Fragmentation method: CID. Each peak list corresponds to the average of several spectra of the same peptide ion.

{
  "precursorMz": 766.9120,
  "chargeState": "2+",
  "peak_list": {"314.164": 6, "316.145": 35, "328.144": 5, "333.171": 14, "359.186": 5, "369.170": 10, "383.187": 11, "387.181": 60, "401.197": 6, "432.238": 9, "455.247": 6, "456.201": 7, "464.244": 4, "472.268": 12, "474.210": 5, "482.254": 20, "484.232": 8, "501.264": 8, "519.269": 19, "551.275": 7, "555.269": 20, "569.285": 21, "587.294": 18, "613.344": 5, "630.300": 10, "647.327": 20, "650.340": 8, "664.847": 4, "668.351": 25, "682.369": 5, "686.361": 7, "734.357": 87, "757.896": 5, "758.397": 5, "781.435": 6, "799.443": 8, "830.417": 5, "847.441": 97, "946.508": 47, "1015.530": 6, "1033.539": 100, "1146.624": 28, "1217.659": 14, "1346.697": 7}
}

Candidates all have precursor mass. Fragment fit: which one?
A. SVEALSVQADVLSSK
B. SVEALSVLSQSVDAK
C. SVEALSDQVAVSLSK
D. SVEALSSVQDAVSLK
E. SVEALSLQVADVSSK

SVEALSVLSQSVDAK, listed as B. Matching b and y ions: 10 for A, 16 for B, 9 for C, 8 for D and 8 for E.

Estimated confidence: almost certain
Fragment matches: 314.164 is internal-EAL, 316.145 is b3, 333.171 is y3, 359.186 is a4, 369.170 is b4-H2O, 387.181 is b4, 401.197 is internal-EALS, 432.238 is y4, 482.254 is b5-H2O, 501.264 is y5-H2O, 519.269 is y5, 569.285 is b6-H2O, 587.294 is b6, 630.300 is y6-NH3, 647.327 is y6, 664.847 is y13-H2O++, 668.351 is b7-H2O, 686.361 is b7, 734.357 is y7, 757.896 is precursor-H2O++, 758.397 is precursor-NH3++, 781.435 is b8-H2O, 799.443 is b8, 830.417 is y8-NH3, 847.441 is y8, 946.508 is y9, 1015.530 is y10-H2O, 1033.539 is y10, 1146.624 is y11, 1217.659 is y12, 1346.697 is y13